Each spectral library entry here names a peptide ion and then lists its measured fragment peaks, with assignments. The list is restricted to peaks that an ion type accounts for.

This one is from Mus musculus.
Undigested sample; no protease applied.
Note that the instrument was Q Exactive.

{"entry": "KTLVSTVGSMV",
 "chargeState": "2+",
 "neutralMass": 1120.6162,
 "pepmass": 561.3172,
 "peak_list": [[104.053, 100, "Imm-M"], [118.086, 43, "y1+"], [230.149, 7, "b2+"], [240.134, 8, "TVG-H2O internal"], [249.126, 37, "y2+"], [258.089, 10, "GSM-H2O internal"], [258.144, 6, "TVG internal"], [276.099, 4, "GSM internal"], [343.235, 4, "b3+"], [375.169, 10, "y4-H2O+"], [424.291, 5, "b4-H2O+"], [428.251, 4, "b9-H2O++"], [442.302, 19, "b4+"], [529.336, 4, "b5+"], [612.371, 10, "b6-H2O+"], [630.385, 14, "b6+"], [729.453, 14, "b7+"], [786.474, 16, "b8+"], [855.491, 56, "b9-H2O+"], [873.500, 60, "b9+"], [986.527, 9, "b10-H2O+"], [1004.542, 12, "b10+"]]}
Conf.: very strong

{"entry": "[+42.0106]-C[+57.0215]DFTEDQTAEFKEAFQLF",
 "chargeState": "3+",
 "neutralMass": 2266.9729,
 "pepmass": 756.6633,
 "peak_list": [[120.081, 100, "Imm-F"], [166.086, 54, "y1+"], [173.092, 3, "TA internal"], [175.054, 41, "a1+"], [191.117, 3, "AF-CO internal"], [201.087, 4, "AE internal"], [203.048, 96, "b1+"], [203.101, 4, "TE-CO internal"], [213.086, 3, "TE-H2O internal"], [219.114, 3, "AF internal"], [231.095, 5, "TE internal"], [235.108, 16, "DF-CO internal"], [244.091, 5, "DQ internal"], [249.123, 5, "FT internal"], [263.102, 10, "DF internal"], [276.134, 18, "FQ internal"], [276.170, 6, "FK internal"], [279.170, 31, "y2+"], [318.075, 38, "b2+"], [329.183, 3, "KEA internal"], [346.139, 16, "DFT-H2O internal"], [364.150, 10, "DFT internal"], [389.218, 10, "y3-H2O+"], [405.213, 4, "EFK internal"], [437.151, 11, "a3+"], [460.252, 4, "AFQL internal"], [465.142, 11, "b3+"], [474.182, 4, "TEDQ internal"], [476.253, 9, "AEFK internal"], [493.192, 3, "DFTE internal"], [548.178, 10, "b4-H2O+"], [677.218, 7, "b5-H2O+"], [864.468, 4, "y7-H2O+"], [882.474, 5, "y7+"], [1029.535, 3, "y8+"], [1158.579, 4, "y9+"]]}
Conf.: very strong